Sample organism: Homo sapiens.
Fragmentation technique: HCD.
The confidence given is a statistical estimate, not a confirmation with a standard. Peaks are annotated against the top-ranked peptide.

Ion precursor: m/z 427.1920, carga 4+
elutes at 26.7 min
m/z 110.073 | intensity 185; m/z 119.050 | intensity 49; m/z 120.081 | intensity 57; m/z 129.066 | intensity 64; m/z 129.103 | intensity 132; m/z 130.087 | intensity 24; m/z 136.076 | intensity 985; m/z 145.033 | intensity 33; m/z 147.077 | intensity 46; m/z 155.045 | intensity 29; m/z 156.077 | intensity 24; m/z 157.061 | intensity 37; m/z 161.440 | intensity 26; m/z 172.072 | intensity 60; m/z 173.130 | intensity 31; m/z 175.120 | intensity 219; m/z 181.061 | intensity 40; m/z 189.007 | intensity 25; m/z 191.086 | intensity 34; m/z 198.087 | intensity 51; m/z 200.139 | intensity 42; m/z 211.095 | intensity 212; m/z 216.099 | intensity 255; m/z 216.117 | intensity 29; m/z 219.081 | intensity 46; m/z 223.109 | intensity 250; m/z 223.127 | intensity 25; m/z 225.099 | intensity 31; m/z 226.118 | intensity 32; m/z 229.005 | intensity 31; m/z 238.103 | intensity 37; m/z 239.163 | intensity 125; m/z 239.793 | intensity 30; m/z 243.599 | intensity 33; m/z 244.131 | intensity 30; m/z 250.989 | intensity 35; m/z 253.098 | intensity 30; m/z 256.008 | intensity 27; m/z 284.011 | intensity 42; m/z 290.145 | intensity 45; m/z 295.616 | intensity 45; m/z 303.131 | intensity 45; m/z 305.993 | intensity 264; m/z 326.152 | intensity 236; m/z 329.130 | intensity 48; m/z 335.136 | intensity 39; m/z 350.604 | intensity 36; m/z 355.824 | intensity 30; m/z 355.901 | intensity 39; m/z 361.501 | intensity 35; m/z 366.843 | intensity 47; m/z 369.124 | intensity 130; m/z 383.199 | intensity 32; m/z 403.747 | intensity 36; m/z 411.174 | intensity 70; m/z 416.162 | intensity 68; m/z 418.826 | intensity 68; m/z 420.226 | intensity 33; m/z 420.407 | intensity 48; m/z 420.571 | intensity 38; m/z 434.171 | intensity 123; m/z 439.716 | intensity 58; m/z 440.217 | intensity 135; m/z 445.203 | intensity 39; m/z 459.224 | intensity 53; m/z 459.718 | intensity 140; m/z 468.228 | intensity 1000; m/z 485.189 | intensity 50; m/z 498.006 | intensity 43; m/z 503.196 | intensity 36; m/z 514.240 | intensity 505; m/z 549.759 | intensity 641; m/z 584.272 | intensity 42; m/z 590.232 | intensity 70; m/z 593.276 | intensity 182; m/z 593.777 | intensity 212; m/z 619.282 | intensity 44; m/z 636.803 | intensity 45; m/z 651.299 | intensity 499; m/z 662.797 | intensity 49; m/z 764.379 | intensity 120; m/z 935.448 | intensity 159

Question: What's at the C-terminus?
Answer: Arginine, R.

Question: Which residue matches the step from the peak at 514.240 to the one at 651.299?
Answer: A residue mass of 137.059, that of histidine (H), matches the observed gap of 137.059.

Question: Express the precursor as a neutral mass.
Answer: 1704.739 Da, the result of (m/z minus 1.00728) times 4.

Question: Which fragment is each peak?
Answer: 468.228 y8++, 136.076 imm. Y, 549.759 y9++, 514.240 y4+, 651.299 y5+, 216.099 SQ internal, 326.152 y5++, 175.120 y1+, 593.777 y10++ iso1, 110.073 imm. H, 593.276 y10++, 935.448 y8+, 459.718 y8-NH3++, 434.171 b4+, 764.379 y6+, 590.232 b6-H2O+, 416.162 b4-H2O+, 172.072 GN internal, 439.716 y7++, 459.224 y8-H2O++, 198.087 SQ-H2O internal, 329.130 b3-H2O+, 366.843 y9+++, 219.081 b2+, 303.131 SQS internal, 290.145 y2+, 584.272 y10-H2O++, 335.136 YGN internal, 503.196 b5-H2O+, 191.086 a2+, 225.099 HS internal

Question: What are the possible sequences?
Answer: MSQSSSYGNLHSHDR
Probability correct: 99%

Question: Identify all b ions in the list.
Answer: b2 and b4.

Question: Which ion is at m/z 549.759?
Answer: The ion at m/z 549.759 is y9++, corresponding to the last 9 residues (YGNLHSHDR), charge 2+.

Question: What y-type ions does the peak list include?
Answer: y1, y2, y4, y5, y6, y7, y8, y9 and y10.